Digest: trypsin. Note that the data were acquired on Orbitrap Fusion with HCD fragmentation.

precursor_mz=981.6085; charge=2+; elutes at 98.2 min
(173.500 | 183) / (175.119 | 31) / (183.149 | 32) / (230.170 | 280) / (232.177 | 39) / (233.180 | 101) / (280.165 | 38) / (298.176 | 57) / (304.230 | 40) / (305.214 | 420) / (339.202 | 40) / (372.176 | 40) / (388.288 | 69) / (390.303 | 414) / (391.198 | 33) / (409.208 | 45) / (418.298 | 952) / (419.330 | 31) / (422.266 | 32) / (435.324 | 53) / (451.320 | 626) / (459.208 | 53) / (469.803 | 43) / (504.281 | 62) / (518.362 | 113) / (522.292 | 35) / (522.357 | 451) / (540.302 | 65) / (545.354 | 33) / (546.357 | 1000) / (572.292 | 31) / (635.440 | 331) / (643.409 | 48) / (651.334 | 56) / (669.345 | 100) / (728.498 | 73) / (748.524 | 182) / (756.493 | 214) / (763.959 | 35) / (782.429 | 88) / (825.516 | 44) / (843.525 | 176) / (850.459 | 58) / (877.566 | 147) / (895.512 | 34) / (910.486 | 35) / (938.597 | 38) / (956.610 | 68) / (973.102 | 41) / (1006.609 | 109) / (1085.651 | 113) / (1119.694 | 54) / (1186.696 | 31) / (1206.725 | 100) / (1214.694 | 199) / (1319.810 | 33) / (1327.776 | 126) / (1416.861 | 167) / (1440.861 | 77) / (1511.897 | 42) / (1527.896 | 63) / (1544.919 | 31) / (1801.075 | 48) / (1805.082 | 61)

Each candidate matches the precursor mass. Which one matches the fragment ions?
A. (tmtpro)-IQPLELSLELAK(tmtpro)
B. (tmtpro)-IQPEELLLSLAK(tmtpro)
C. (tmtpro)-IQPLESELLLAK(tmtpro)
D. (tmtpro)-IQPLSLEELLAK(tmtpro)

Pick D, (tmtpro)-IQPLSLEELLAK(tmtpro). Tally of matched b and y ions: 16 for A, 12 for B, 16 for C and 22 for D.

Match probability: 99%
Assignments:
mz,ion
280.165,internal PLS-H2O
298.176,internal PLS
305.214,intact tag
339.202,internal QPL
372.176,internal LEE
390.303,a1
418.298,b1
451.320,y1
459.208,internal SLEE
518.362,a2
522.357,y2
540.302,internal PLSLE
546.357,b2
635.440,y3
643.409,b3
669.345,internal PLSLEE
728.498,a4
748.524,y4
756.493,b4
763.959,y11-H2O++
825.516,b5-H2O
843.525,b5
877.566,y5
938.597,b6-H2O
956.610,b6
973.102,parent-NH3++
1006.609,y6
1085.651,b7
1119.694,y7
1186.696,a8
1206.725,y8
1214.694,b8
1319.810,y9
1327.776,b9
1416.861,y10
1440.861,b10
1511.897,b11
1527.896,y11-NH3
1544.919,y11